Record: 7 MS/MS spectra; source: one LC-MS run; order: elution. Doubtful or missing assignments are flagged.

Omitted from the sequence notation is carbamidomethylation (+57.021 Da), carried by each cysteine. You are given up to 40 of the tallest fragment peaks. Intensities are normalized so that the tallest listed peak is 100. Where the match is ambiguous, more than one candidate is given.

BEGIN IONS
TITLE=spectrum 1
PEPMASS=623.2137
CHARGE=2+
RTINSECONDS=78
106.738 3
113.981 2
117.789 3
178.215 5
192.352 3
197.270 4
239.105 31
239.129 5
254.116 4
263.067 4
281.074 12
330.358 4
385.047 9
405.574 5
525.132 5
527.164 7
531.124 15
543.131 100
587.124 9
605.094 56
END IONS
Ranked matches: none found
Observed mass: 1244.413 Da

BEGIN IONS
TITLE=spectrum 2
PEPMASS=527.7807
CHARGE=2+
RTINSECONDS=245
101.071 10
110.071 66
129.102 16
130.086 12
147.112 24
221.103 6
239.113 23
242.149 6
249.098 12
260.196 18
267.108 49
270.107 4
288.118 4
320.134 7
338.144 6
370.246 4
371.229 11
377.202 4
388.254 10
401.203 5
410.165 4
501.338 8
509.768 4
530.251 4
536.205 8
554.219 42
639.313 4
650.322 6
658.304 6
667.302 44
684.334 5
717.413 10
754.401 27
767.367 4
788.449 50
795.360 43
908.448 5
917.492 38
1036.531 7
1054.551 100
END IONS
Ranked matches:
1) HEASEIQIK 50%
2) HEASELQIK 50%
Leucine and isoleucine cannot be told apart here.
Observed mass: 1053.547 Da
Annotated peaks (first sequence):
  1054.551 p
  110.071 immonium H
  788.449 y7
  267.108 b2
  667.302 b6
  795.360 b7
  554.219 b5
  917.492 y8
  147.112 y1
  239.113 a2
  260.196 y2
  129.102 y1-H2O
  249.098 b2-H2O
  130.086 y1-NH3
  371.229 y3-NH3
  717.413 y6
  101.071 immonium Q
  388.254 y3
  501.338 y4
  536.205 b5-H2O
  320.134 b3-H2O
  338.144 b3
  242.149 int. IQ
  908.448 b8
  401.203 int. ASEI
  370.246 y3-H2O
  270.107 int. EAS-H2O
  288.118 int. EAS
  767.367 a7

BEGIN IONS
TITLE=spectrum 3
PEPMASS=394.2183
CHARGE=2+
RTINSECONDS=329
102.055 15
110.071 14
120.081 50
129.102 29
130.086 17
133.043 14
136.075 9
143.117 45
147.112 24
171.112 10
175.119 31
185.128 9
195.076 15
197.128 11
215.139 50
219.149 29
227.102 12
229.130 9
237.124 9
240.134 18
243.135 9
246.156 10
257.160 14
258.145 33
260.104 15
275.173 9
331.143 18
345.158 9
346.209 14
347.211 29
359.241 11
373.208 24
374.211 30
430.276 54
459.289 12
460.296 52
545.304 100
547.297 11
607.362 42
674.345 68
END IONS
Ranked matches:
1) LEDALAR 99%
PTMs: none
Elemental formula: C33H58N10O12
Precursor error: -1.9 ppm
Bonds covered: 6 of 6
Observed mass: 786.422 Da
Annotated peaks:
  545.304 y5
  674.345 y6
  430.276 y4
  215.139 a2
  175.119 y1
  102.055 immonium E
  359.241 y3
  246.156 y2
  229.130 y2-NH3
  243.135 b2

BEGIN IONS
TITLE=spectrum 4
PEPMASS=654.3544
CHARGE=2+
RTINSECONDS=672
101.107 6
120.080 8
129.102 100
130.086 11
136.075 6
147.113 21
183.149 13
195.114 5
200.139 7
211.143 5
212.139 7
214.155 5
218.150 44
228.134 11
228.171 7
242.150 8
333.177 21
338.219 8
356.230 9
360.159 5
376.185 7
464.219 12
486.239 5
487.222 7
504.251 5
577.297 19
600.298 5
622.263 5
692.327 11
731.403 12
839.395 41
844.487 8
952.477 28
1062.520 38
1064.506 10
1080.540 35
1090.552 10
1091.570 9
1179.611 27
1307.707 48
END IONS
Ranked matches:
1) KVQIFDLMDAK 99%
PTMs: none
Elemental formula: C59H98N14O17S
Precursor error: -1.0 ppm
Bonds covered: 10 of 10
Observed mass: 1306.694 Da
Annotated peaks:
  129.102 y1-H2O
  1307.707 p
  218.150 y2
  839.395 y7
  1062.520 y9-H2O
  1080.540 y9
  952.477 y8
  1179.611 y10
  333.177 y3
  147.113 y1
  577.297 y5
  731.403 b6
  464.219 y4
  228.134 int. VQ
  130.086 y1-NH3
  692.327 y6
  1090.552 b9
  356.230 b3
  844.487 b7
  242.150 int. QI
  120.080 immonium F
  338.219 b3-H2O
  376.185 int. IFD
  200.139 y2-H2O
  228.171 b2
  101.107 a1
  214.155 int. QI-CO
  360.159 int. DLM
  211.143 b2-NH3

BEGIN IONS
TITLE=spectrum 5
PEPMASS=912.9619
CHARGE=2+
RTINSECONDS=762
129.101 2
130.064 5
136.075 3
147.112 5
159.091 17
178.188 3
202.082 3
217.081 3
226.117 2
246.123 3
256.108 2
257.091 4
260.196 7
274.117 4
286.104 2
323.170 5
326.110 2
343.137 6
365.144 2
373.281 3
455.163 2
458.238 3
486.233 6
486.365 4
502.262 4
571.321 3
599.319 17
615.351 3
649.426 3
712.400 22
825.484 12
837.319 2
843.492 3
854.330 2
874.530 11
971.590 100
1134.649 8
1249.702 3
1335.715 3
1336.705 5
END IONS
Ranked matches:
1) WSSESNYPPQYLILK 99%
PTMs: none
Elemental formula: C86H125N19O25
Precursor error: -0.1 ppm
Bonds covered: 10 of 14
Observed mass: 1823.909 Da
Annotated peaks:
  971.590 y8
  712.400 int. PPQYLI
  599.319 int. PPQYL
  159.091 immonium W
  874.530 y7
  1134.649 y9
  260.196 y2
  343.137 b3-H2O
  486.233 int. YPPQ
  323.170 int. PPQ
  147.112 y1
  274.117 b2
  486.365 y4
  502.262 int. PQYL
  1335.715 y11
  373.281 y3
  202.082 int. SN
  136.075 immonium Y
  217.081 int. SE
  649.426 y5
  246.123 a2
  615.351 int. PQYLI
  365.144 int. SNY
  854.330 b7
  129.101 y1-H2O
  256.108 b2-H2O
  226.117 int. PQ

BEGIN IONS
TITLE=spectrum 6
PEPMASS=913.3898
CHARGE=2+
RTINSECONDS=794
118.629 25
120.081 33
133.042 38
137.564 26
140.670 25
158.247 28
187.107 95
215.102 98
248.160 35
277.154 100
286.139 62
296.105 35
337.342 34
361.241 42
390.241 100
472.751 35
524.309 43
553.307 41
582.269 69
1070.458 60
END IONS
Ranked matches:
1) DVAFCYSCQLFCQK 90%
PTMs: only the fixed ones
Elemental formula: C79H116N20O24S3
Precursor error: +0.9 ppm
Bonds covered: 4 of 13
Observed mass: 1824.765 Da
Annotated peaks:
  215.102 b2
  187.107 a2
  582.269 y4
  286.139 b3
  1070.458 y8
  133.042 immonium C(cam)
  120.081 immonium F

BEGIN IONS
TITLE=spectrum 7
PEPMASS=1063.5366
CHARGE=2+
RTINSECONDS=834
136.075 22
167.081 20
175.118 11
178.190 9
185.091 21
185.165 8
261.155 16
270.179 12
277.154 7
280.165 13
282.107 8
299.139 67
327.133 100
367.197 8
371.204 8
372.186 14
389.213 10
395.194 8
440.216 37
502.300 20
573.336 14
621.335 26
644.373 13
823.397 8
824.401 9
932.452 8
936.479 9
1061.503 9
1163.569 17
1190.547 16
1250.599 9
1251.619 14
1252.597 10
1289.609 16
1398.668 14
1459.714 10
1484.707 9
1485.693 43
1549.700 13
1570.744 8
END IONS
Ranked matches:
1) YYLVQGLVEECQAALQNK 99%
PTMs: only the fixed ones
Elemental formula: C94H148N24O30S
Precursor error: +3.4 ppm
Bonds covered: 12 of 17
Observed mass: 2125.059 Da
Annotated peaks:
  327.133 b2
  299.139 a2
  440.216 b3
  136.075 immonium Y
  502.300 y4
  1289.609 y11
  1190.547 y10
  261.155 y2
  573.336 y5
  372.186 y3-NH3
  644.373 y6
  270.179 int. GLV
  389.213 y3
  1459.714 y13
  1061.503 y9
  932.452 y8
  1570.744 y14-NH3
  371.204 y3-H2O
  277.154 int. YL

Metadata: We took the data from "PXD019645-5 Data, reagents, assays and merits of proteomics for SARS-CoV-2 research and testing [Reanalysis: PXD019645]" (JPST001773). Enzyme: trypsin. Instrument used: Orbitrap Fusion Lumos.